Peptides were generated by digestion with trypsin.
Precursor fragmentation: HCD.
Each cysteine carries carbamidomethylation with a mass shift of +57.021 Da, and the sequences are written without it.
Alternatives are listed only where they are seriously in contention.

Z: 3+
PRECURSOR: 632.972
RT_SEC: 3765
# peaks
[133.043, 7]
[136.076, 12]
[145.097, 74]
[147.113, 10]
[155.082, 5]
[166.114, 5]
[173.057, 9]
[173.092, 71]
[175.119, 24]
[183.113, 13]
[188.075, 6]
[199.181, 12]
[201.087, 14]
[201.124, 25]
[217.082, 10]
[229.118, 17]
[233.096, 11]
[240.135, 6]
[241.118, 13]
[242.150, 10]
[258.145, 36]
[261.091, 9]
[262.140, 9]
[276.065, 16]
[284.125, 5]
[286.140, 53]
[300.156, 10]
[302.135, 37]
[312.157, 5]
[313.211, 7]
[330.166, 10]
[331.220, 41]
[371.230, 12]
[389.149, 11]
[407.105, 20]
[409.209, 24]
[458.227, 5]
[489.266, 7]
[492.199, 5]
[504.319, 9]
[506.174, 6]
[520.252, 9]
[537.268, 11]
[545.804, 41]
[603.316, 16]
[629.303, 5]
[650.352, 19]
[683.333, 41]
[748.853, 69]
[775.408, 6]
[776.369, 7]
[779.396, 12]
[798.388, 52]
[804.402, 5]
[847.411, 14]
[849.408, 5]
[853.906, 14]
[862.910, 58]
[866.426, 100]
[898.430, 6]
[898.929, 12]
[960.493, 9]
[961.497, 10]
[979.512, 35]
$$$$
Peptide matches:
1. TAEVMCDILAFEADRR [confident]
Elemental formula: C79H129N23O27S2 | Calculated mass: 1895.8870 Da | Share of listed intensity explained: 61% | Observed mass: 1895.894 Da
Labelled peaks: 175.119 = y1, 331.220 = y2, 166.114 = y2^2, 489.266 = y8^2, 545.804 = y9^2, 603.316 = y10^2, 683.333 = y11^2, 748.853 = y12^2, 798.388 = y13^2, 862.910 = y14^2, 898.430 = y15^2, 173.092 = b2, 302.135 = b3, 313.211 = y2-H2O, 629.303 = y5-NH3, 776.369 = y6-NH3, 847.411 = y7-NH3, 960.493 = y8-NH3, 853.906 = y14-H2O^2, 155.082 = b2-H2O, 284.125 = b3-H2O, 145.097 = a2, 201.087 = int(AE), 201.124 = int(EV-CO), 229.118 = int(EV), 276.065 = int(CD), 300.156 = int(AEV), 389.149 = int(CDI), 407.105 = int(MCD), 506.174 = int(VMCD), 133.043 = imm. C(cam), 898.929 = y15^2 iso1, 961.497 = y8-NH3 iso1